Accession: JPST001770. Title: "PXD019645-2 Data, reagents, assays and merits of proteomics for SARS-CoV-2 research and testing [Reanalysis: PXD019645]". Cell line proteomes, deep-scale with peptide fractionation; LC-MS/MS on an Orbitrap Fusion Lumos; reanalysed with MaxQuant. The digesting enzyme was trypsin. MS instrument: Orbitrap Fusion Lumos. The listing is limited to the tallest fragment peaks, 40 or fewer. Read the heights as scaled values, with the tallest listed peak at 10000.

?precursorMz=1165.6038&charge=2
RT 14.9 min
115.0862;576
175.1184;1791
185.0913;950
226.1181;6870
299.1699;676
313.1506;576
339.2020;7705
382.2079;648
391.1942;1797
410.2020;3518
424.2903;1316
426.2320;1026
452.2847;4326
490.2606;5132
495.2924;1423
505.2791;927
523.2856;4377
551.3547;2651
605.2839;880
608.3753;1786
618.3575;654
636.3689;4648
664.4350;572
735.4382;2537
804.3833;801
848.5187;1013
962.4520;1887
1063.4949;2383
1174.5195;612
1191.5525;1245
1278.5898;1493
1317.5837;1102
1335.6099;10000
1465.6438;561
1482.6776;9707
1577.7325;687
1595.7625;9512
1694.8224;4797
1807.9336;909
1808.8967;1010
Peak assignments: 175.1184 -> y1 | 185.0913 -> b2 | 226.1181 -> int. PQ | 313.1506 -> int. SPQ | 339.2020 -> int. PQL | 382.2079 -> a4 | 391.1942 -> y3 | 410.2020 -> b4 | 426.2320 -> int. SPQL | 452.2847 -> int. PQLL | 490.2606 -> y4 | 495.2924 -> a5 | 505.2791 -> b5-H2O | 523.2856 -> b5 | 551.3547 -> int. PQLLV | 605.2839 -> y5 | 608.3753 -> a6 | 618.3575 -> b6-H2O | 636.3689 -> b6 | 664.4350 -> int. PQLLVL | 735.4382 -> b7 | 804.3833 -> y7 | 848.5187 -> b8 | 962.4520 -> y9 | 1063.4949 -> y10 | 1174.5195 -> y11-NH3 | 1191.5525 -> y11 | 1278.5898 -> y12 | 1335.6099 -> y13 | 1465.6438 -> y14-NH3 | 1482.6776 -> y14 | 1595.7625 -> y15 | 1694.8224 -> y16
Peptide call: PSPQLLVLFGSQTGTAQDVSER (0.99)
Modifications: none
Chemical formula: C101H164N28O35
Calculated monoisotopic mass: 2329.1914 Da
Share of listed intensity explained: 94%
Cleavages seen: 16 of 21
Observed mass: 2329.193 Da